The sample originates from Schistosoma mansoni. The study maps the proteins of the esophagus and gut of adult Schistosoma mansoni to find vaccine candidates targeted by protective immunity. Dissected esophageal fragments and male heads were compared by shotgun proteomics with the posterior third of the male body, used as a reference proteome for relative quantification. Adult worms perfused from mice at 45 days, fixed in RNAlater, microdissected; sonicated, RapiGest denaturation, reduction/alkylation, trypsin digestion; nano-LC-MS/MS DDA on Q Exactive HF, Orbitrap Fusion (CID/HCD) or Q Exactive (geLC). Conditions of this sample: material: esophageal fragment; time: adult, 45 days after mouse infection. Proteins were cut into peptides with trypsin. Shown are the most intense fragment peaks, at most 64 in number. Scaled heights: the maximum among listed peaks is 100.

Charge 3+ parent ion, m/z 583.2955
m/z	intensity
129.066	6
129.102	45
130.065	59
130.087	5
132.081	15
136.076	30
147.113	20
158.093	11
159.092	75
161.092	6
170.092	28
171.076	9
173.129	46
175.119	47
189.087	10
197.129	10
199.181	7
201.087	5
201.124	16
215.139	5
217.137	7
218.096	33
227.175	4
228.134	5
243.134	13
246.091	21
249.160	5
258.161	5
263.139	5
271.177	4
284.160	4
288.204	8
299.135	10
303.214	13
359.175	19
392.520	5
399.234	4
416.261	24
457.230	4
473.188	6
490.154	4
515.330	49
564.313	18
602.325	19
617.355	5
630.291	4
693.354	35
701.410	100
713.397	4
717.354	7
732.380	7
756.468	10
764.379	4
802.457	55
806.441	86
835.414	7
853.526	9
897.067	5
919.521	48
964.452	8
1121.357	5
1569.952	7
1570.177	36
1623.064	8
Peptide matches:
  STQLDTNWTWVQLR, probability 99%
Modified residues: none
Precursor mass error: -2.4 ppm
Intensity explained: 34%
Bonds covered: 7 of 13
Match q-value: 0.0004
From protein: Putative arf gtpase-activating protein (A0A3Q0KTV1)
Residues: 66-79
Measured neutral mass: 1746.865 Da
Assigned peaks: y1-NH3 158.093, imm W 159.092, a2 161.092, b2-H2O 171.076, y1 175.119, b2 189.087, y2-NH3 271.177, y2 288.204, b3-H2O 299.135, y3-NH3 399.234, y3 416.261, y4 515.330, y5 701.410, y6 802.457